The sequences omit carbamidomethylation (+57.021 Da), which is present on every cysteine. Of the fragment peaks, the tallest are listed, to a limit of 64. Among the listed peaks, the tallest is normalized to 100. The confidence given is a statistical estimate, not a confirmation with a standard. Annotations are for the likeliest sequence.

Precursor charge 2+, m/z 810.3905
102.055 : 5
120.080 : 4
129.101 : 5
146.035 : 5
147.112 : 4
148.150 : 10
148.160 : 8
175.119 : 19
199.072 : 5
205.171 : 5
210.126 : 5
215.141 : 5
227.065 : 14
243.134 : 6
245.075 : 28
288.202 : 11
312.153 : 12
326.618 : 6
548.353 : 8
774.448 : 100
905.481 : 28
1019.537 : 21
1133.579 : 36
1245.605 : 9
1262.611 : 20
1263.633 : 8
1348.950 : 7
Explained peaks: a1 = 102.055, F immonium = 120.080, y1 = 175.119, b2-H2O = 227.065, int. IE = 243.134, b2 = 245.075, y2 = 288.202, y4 = 548.353, y6 = 774.448, y7 = 905.481, y8 = 1019.537, y9 = 1133.579, y10-NH3 = 1245.605, y10 = 1262.611
Top candidate: EDIENNMPEFLLR, probability 99%
Formula: C70H110N18O24S
Calculated monoisotopic mass: 1618.7661 Da
Error: +0.2 ppm
Share of listed intensity explained: 79%
Order not shown by the fragments: E1-D2, P8-E9, F10-L11

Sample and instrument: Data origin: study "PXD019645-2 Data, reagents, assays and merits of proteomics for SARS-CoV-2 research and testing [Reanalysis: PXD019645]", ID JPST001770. Digestion was done with trypsin. Recorded on Orbitrap Fusion Lumos.